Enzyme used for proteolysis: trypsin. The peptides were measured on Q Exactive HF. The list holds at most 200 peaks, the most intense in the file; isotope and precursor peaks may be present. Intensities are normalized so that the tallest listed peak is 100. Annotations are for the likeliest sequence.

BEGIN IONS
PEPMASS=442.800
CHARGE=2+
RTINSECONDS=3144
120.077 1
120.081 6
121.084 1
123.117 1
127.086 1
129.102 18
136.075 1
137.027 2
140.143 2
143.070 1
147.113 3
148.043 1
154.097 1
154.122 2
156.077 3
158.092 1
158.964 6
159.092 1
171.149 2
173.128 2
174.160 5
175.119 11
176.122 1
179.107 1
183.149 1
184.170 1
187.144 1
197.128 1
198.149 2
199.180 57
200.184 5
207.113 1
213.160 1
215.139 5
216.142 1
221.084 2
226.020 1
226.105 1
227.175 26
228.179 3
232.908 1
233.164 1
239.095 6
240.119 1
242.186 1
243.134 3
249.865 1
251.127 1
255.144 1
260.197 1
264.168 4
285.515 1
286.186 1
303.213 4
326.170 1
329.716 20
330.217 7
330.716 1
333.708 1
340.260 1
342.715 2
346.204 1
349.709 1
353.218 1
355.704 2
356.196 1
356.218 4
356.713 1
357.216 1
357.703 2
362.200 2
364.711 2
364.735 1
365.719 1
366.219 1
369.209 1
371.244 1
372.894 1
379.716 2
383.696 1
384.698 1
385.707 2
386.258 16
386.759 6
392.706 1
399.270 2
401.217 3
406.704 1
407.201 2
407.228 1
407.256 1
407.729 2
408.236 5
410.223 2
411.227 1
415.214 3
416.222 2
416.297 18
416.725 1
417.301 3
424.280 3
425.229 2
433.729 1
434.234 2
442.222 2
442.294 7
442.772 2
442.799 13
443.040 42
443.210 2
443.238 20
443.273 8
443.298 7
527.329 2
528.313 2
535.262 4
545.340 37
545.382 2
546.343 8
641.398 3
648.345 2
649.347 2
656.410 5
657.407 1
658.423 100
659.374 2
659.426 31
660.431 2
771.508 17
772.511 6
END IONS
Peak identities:
175.119 → y1
303.213 → y2
416.297 → y3
545.340 → y4
658.423 → y5
329.716 → y5^2+
771.508 → y6
386.258 → y6^2+
227.175 → b2
340.260 → b3
158.092 → y1-NH3
286.186 → y2-NH3
399.270 → y3-NH3
527.329 → y4-H2O
528.313 → y4-NH3
264.168 → y4-H2O^2+
641.398 → y5-NH3
199.180 → a2
442.799 → precursor^2+
215.139 → internal-LE-CO
242.186 → internal-LK
243.134 → internal-LE
356.218 → internal-LLE
176.122 → y1 isotope
200.184 → a2 isotope
216.142 → internal-LE-CO isotope
228.179 → b2 isotope
330.217 → y5^2+ isotope
330.716 → y5^2+ 2nd isotope
386.759 → y6^2+ isotope
417.301 → y3 isotope
546.343 → y4 isotope
659.426 → y5 isotope
660.431 → y5 2nd isotope
772.511 → y6 isotope
Best match: LLLELKR
How sure: 0.99
Close rivals: none in contention
Modified residues: none
Backbone bonds with an ion: 6 of 6
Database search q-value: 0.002
Measured neutral mass: 883.585 Da
Peptide ends: one end was not made by the enzyme
Order not fixed by the main ion series: none